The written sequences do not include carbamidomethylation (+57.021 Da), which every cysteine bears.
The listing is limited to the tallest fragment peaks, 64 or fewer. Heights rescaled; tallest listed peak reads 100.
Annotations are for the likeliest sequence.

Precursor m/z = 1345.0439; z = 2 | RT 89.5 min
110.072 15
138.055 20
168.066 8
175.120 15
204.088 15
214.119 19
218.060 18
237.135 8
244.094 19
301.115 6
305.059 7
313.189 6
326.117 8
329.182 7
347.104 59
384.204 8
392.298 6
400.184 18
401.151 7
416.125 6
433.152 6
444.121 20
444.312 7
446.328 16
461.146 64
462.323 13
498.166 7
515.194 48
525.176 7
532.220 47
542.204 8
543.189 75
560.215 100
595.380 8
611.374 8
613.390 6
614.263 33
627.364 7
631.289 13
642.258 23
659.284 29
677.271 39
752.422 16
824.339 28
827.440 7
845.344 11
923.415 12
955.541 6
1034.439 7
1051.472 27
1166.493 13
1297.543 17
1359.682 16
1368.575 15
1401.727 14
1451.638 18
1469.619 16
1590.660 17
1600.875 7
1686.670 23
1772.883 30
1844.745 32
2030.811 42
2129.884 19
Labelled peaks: b5 = 560.215, b5-17 = 543.189, b4 = 461.146, b3 = 347.104, a5 = 532.220, y18 = 2030.811, y5 = 677.271, y16 = 1844.745, b6 = 659.284, y6 = 824.339, y8 = 1051.472, y14 = 1686.670, b6-17 = 642.258, b4-17 = 444.121, y19 = 2129.884, int EN = 244.094, int NV = 214.119, int GENV = 400.184, b2 = 218.060, y10 = 1297.543, y12 = 1469.619, imm H = 110.072, y11 = 1368.575, a6 = 631.289, y9 = 1166.493, y7 = 923.415, b8 = 845.344, int HV = 237.135, int VFH = 384.204, y2 = 326.117, b5-18 = 542.204, y8-17 = 1034.439, int GEN = 301.115, int NVV = 313.189, a4 = 433.152
Peptide matches:
#1 CGENVVGEGTGCTAMDQVFHVDCF 99%
Mods: only the fixed ones; Chemical formula: C110H165N31O40S4; Backbone bonds with an ion: 16 of 23; Protein's organism: Homo sapiens; Measured neutral mass: 2688.073 Da; Stretches of unproven order: C1-G2, G7-E8, G9-T10, G11-C12, H20-D22, C23-F24

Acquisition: In terms of species, the sample is from Homo sapiens. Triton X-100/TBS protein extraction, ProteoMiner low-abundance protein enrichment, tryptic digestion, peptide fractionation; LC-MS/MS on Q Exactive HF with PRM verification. Sample conditions: material: bladder tissue; method: LC-MS/MS, Q Exactive HF. Spectra were acquired by HCD fragmentation.